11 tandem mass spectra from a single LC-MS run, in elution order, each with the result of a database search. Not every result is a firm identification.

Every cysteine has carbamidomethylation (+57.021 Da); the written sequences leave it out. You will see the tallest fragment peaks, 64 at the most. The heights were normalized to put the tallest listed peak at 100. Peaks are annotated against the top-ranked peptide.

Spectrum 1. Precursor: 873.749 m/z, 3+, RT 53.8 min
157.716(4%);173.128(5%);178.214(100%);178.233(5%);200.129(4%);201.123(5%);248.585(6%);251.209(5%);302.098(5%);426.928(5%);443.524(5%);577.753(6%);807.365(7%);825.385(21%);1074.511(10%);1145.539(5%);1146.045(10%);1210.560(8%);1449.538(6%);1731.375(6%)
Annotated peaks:
m/z 1074.51: y16^2+
m/z 1145.54: y18^2+ +AA
m/z 201.12: b2 +SL
m/z 173.13: a2
m/z 1146.05: y18^2+ isotope
Leading candidate: SLEAASEKYSEK[GG]EDKYEEEIK
Reliability: very low
Close rivals: SLEAASEKYSEKEDK[GG]YEEEIK [very low]; SLEAASEK[GG]YSEKEDKYEEEIK [very low]

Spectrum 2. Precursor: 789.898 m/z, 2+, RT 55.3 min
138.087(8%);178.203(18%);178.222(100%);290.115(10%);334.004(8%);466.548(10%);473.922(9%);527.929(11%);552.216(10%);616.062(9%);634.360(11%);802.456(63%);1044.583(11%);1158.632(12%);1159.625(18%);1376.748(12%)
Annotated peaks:
m/z 634.36: y5
m/z 802.46: y7 +PA
m/z 1044.58: y8 +K[GG]
m/z 1158.63: y9 +N
m/z 290.12: b3 +MAS
Leading candidate: MASMNK[GG]PAFQAIR
Reliability: fairly high
Formula: C67H111N21O19S2 | Source protein: Activating signal cointegrator 1 complex subunit 3 (ASCC3, Q8N3C0) | Organism: Homo sapiens

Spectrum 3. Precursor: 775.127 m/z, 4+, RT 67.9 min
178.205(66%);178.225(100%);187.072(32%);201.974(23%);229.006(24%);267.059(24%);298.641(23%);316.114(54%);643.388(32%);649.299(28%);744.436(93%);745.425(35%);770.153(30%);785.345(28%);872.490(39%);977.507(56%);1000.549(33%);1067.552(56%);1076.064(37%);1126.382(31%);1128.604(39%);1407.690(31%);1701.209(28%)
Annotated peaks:
m/z 643.39: y5
m/z 744.44: y6 +T
m/z 872.49: y7 +Q
m/z 1000.55: y8 +Q
m/z 1128.60: y9 +Q
m/z 1076.06: y18^2+
m/z 187.07: b2 +AD
m/z 316.11: b3 +E
m/z 1067.55: y18-NH3^2+
Leading candidate: ADEASELACPTPK[GG]EDGLAQQQTQLNLR
Reliability: fairly high
Formula: C127H209N39O49S | Source protein: Fatty acid synthase (FASN, P49327) | Organism: Homo sapiens

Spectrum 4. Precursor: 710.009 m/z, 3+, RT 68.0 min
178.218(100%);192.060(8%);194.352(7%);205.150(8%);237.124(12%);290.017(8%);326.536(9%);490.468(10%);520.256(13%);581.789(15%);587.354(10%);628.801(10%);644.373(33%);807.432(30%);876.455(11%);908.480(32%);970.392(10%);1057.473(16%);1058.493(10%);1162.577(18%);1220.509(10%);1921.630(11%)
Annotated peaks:
m/z 587.35: y5
m/z 644.37: y6 +G
m/z 807.43: y7 +Y
m/z 908.48: y8 +T
m/z 520.26: b3 +NK[GG]Y
m/z 1057.47: b8
Leading candidate: NK[GG]YFFGEGYTYGAQLQK
Reliability: fairly high
Formula: C99H138N24O29 | Source protein: RNA demethylase ALKBH5 (ALKBH5, Q6P6C2) | Organism: Homo sapiens

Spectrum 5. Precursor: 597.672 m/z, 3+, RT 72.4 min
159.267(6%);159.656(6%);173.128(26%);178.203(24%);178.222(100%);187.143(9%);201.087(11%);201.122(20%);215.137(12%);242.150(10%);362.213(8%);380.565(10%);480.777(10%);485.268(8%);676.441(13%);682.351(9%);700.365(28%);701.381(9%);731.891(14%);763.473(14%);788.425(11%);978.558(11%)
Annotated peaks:
m/z 676.44: y6
m/z 763.47: y7 +S
m/z 978.56: y9 +NT
m/z 485.27: b3 +LK[GG]E
m/z 700.37: b6 +SGA
m/z 480.78: y9-H2O^2+
m/z 682.35: b6-H2O
m/z 242.15: internal GAI
Leading candidate: LK[GG]ESGAINTSLFVLGK
Reliability: fairly high
Formula: C80H135N21O25 | Source protein: Kinesin-like protein KIF22 (KIF22, Q14807) | Organism: Homo sapiens

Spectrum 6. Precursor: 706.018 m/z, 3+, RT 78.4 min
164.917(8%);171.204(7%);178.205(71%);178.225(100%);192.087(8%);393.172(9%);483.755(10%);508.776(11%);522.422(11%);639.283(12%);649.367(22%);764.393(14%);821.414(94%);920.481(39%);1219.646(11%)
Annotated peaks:
m/z 649.37: y5
m/z 764.39: y6 +D
m/z 821.41: y7 +G
m/z 920.48: y8 +V
m/z 639.28: b5
Leading candidate: M[Oxidation]SQYLDSLK[GG]VGDVVEFR
Reliability: fairly high
Formula: C92H146N24O31S | Source protein: NADH-cytochrome b5 reductase 1 (CYB5R1, Q9UHQ9) | Organism: Homo sapiens

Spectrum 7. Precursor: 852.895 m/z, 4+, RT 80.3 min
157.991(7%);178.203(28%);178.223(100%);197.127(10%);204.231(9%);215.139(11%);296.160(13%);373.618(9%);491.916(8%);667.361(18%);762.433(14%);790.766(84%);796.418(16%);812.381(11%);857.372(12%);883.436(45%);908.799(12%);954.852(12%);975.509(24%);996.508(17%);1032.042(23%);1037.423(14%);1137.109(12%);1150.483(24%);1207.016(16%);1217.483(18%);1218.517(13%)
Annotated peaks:
m/z 667.36: y4
m/z 883.44: y6 +SE
m/z 996.51: y7 +I
m/z 1217.48: b10
m/z 1037.42: b17^2+
m/z 1150.48: b19^2+ +PE
m/z 1207.02: b20^2+ +L
Leading candidate: GFSEEHNTWEPEKNLDCPELISEFMK[GG]K
Reliability: low

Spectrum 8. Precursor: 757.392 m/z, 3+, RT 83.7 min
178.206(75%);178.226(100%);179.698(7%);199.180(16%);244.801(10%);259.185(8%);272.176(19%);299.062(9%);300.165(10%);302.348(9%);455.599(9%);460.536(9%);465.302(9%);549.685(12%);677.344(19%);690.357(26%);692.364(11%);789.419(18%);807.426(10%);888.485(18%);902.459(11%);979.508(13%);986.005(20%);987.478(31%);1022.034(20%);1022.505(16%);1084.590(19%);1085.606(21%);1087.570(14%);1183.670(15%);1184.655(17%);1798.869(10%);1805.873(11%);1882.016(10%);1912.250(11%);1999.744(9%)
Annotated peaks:
m/z 690.36: y5
m/z 789.42: y6 +V
m/z 888.49: y7 +V
m/z 986.01: y17^2+
m/z 300.17: b2 +WL
m/z 1084.59: y9-NH3
m/z 272.18: a2
Leading candidate: WLPSLSPDCINVVVTGK[GG]DR
Reliability: low

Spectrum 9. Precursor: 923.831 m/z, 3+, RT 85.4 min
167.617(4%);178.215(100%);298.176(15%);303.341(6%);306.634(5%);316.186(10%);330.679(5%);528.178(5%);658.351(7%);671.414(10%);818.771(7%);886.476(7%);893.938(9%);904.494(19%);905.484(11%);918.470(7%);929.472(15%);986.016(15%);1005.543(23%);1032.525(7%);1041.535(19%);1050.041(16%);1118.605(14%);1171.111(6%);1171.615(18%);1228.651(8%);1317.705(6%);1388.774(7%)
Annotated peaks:
m/z 904.49: y8
m/z 1005.54: y9 +T
m/z 1118.61: y10 +I
m/z 893.94: y16^2+
m/z 929.47: y17^2+ +A
m/z 986.02: y18^2+ +L
m/z 1050.04: y19^2+ +Q
m/z 1171.11: y20^2+ +K[GG]
m/z 818.77: y21^3+ +L
m/z 316.19: b3 +TTL
m/z 671.41: b5 +LK[GG]
m/z 886.48: y8-H2O
m/z 1041.54: y19-NH3^2+
m/z 298.18: b3-H2O
Leading candidate: TTLLK[GG]QLASEDISHITPTQGFNIK
Reliability: fairly high
Formula: C122H201N33O40 | Source protein: ADP-ribosylation factor-like protein 3 (ARL3, P36405) | Organism: Homo sapiens

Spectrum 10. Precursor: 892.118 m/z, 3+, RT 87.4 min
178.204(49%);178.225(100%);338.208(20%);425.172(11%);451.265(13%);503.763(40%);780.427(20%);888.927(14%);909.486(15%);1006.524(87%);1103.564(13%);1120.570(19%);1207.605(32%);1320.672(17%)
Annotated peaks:
m/z 451.27: y3 +LYR
m/z 780.43: y6 +TLD
m/z 909.49: y7 +E
m/z 1006.52: y8 +P
m/z 503.76: y8^2+
m/z 1120.57: y9 +N
m/z 1207.61: y10 +S
m/z 338.21: b3 +[Gln->pyro-Glu]-QII
m/z 1320.67: b13
m/z 1103.56: b21-H2O^2+
Leading candidate: [Gln->pyro-Glu]-QIIAGK[GG]AVEQGGAFSNPETLDLYR
Reliability: fairly high
Formula: C118H184N32O39 | Source protein: Acetoacetyl-CoA synthetase (AACS, Q86V21) | Organism: Homo sapiens

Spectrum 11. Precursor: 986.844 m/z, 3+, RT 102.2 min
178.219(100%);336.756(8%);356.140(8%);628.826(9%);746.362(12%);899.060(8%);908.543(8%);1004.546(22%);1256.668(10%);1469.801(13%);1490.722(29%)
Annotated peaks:
m/z 1004.55: y9
m/z 1490.72: y13
m/z 1256.67: b11
m/z 628.83: b11^2+
Leading candidate: AK[GG]TDSINILADVLPEEMPTTVLQSMK
Reliability: low

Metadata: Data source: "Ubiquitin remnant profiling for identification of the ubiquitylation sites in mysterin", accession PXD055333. The sample was sourced from Homo sapiens. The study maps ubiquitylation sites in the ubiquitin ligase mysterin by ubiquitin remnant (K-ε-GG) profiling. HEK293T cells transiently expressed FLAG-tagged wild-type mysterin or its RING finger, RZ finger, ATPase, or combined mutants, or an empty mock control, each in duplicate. Digestion protease: trypsin. Fragmentation by HCD; spectra measured on Orbitrap Fusion Lumos.